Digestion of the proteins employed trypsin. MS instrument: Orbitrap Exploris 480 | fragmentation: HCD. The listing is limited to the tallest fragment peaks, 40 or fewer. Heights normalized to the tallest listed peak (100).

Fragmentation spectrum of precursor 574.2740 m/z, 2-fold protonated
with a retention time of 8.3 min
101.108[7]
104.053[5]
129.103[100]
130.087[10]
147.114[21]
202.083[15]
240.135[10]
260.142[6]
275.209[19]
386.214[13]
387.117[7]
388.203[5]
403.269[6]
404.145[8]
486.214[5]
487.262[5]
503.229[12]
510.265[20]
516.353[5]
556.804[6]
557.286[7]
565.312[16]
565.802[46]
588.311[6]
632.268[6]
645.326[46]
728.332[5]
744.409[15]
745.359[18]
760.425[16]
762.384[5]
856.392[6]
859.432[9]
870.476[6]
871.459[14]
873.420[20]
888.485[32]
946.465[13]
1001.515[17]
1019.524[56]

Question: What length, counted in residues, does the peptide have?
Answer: 12 residues in total.

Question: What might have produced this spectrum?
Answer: SNSDVGTTPGGR
ID confidence: confident, 99%

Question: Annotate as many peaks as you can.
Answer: y7 (645.326) | b2 (202.083) | y8 (744.409) | y10 (946.465) | y4 (386.214) | y9 (859.432) | b4 (404.145) | b4-NH3 (387.117) | y6 (588.311) | y5 (487.262)
Further peaks fit a co-eluting peptide: KMQDELQKK/2 at m/z 574.31, with y1 (147.114) | b2 (260.142) | y2 (275.209) | b3 (388.203) | y3 (403.269) | b4 (503.229) | y4 (516.353) | b6 (745.359) | y6 (760.425) | b7 (873.420) | y7 (888.485) | b8 (1001.515) | y8 (1019.524)